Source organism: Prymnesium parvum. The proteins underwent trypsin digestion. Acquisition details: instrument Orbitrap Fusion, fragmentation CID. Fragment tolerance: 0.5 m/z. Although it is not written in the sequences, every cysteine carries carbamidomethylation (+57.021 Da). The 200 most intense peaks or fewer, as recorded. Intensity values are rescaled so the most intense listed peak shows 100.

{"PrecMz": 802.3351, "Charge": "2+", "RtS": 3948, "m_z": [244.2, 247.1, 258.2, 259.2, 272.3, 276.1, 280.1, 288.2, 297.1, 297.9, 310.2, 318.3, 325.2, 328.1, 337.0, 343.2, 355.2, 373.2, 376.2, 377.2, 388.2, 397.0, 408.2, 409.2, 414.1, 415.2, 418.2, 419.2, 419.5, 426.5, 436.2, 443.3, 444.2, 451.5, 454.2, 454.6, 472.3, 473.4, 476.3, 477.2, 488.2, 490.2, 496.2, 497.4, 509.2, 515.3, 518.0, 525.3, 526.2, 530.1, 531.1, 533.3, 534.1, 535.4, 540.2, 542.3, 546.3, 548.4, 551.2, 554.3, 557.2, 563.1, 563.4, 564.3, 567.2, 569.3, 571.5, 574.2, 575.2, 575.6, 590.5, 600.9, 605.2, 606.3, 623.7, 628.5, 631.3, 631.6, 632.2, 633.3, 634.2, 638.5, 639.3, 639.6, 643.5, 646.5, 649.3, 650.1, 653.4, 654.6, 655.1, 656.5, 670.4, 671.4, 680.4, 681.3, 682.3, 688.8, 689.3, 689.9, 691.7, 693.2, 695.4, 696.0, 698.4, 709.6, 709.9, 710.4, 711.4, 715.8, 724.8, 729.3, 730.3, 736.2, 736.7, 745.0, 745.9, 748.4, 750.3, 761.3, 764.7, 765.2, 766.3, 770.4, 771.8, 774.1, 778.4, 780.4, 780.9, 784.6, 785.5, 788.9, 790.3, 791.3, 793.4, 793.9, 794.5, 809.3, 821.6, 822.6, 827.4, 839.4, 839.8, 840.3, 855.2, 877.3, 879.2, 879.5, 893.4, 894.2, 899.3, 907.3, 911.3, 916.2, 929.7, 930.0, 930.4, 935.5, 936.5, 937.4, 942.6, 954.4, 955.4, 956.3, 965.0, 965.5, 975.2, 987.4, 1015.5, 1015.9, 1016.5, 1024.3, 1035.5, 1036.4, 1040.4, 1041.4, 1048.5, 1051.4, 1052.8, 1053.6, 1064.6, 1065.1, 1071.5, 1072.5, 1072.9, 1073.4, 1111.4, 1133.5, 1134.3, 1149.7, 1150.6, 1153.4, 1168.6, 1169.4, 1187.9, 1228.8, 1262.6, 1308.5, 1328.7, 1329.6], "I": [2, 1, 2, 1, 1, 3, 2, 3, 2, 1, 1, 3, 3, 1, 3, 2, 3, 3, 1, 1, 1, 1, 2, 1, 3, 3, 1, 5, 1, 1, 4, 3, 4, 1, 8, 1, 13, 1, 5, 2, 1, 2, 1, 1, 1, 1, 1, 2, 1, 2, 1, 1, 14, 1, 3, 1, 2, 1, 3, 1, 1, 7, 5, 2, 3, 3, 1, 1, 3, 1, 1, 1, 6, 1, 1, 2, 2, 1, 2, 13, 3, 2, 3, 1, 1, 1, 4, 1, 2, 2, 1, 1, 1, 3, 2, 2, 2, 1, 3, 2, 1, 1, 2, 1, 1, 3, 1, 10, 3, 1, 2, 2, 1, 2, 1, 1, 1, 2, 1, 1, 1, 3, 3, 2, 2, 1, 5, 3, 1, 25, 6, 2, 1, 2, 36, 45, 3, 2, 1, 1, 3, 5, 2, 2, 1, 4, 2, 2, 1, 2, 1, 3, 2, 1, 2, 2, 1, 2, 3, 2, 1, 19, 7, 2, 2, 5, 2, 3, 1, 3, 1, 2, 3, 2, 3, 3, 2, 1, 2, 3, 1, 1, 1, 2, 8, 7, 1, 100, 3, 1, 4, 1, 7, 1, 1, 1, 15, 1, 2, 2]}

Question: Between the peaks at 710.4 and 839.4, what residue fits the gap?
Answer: That is a gap of 129.0, so it matches glutamate (E) (residue mass 129.0).

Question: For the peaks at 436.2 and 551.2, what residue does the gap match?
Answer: A gap of 115.0 fits aspartate (D), residue mass 115.0.

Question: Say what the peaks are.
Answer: prec-H2O^2+ at 793.4, y10 at 954.4, b4-NH3 at 534.1, b5-NH3 at 633.3, y8 at 710.4, y12 at 1168.6, y10 isotope at 955.4, y6 at 476.3, y9 at 839.4, y12-H2O at 1150.6, b3 at 436.2, b7-NH3 at 877.3, y4 at 318.3, y10-H2O at 936.5, y8 isotope at 711.4, b4 at 551.2, b2 at 276.1, b5-NH3 isotope at 634.2, y11-H2O at 1035.5, y7-NH3 at 546.3, y3-NH3 at 244.2, b2-H2O at 258.2, y10-H2O isotope at 937.4, y12 isotope at 1169.4

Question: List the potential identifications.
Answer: QFCDVDEFSGTGGGK (confidence 0.99)

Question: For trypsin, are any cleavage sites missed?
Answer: No missed sites.